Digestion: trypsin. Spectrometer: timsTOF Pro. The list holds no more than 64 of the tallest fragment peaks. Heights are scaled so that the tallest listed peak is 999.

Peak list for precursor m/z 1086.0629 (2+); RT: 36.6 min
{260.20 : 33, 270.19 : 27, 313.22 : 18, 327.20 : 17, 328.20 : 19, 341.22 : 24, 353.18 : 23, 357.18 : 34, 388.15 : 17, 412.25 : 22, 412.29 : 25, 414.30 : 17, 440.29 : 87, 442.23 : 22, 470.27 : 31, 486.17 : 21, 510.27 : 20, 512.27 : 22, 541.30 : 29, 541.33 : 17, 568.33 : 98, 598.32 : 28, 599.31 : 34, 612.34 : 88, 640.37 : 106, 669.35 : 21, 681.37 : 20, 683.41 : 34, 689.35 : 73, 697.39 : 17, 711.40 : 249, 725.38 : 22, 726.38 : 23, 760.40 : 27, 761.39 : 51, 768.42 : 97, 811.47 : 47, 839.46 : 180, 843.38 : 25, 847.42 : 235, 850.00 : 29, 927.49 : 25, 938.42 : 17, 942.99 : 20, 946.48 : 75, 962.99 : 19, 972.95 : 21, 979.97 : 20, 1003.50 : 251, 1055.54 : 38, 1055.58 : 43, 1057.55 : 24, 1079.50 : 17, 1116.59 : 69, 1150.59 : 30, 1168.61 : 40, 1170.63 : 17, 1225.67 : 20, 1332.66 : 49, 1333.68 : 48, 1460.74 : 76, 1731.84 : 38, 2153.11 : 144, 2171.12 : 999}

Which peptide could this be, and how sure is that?
VLGAVEAAGASEIGVSANDEAIK (confidence 0.99)

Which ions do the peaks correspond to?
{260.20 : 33 y2, 270.19 : 27 none, 313.22 : 18 none, 327.20 : 17 none, 328.20 : 19 none, 341.22 : 24 b4, 353.18 : 23 none, 357.18 : 34 int GAVE, 388.15 : 17 int SAND, 412.25 : 22 none, 412.29 : 25 a5, 414.30 : 17 none, 440.29 : 87 b5, 442.23 : 22 none, 470.27 : 31 none, 486.17 : 21 none, 510.27 : 20 none, 512.27 : 22 none, 541.30 : 29 none, 541.33 : 17 none, 568.33 : 98 none, 598.32 : 28 none, 599.31 : 34 none, 612.34 : 88 none, 640.37 : 106 b7, 669.35 : 21 none, 681.37 : 20 none, 683.41 : 34 a8, 689.35 : 73 y6, 697.39 : 17 none, 711.40 : 249 b8, 725.38 : 22 none, 726.38 : 23 none, 760.40 : 27 none, 761.39 : 51 none, 768.42 : 97 b9, 811.47 : 47 a10, 839.46 : 180 b10, 843.38 : 25 none, 847.42 : 235 y8, 850.00 : 29 none, 927.49 : 25 none, 938.42 : 17 none, 942.99 : 20 none, 946.48 : 75 y9, 962.99 : 19 none, 972.95 : 21 none, 979.97 : 20 y21++, 1003.50 : 251 y10, 1055.54 : 38 b12, 1055.58 : 43 none, 1057.55 : 24 none, 1079.50 : 17 none, 1116.59 : 69 y11, 1150.59 : 30 b13-H2O, 1168.61 : 40 b13, 1170.63 : 17 none, 1225.67 : 20 b14, 1332.66 : 49 y13, 1333.68 : 48 none, 1460.74 : 76 y15, 1731.84 : 38 y18, 2153.11 : 144 none, 2171.12 : 999 precursor}

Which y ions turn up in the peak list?
y2, y6, y8, y9, y10, y11, y13, y15, y18 and y21.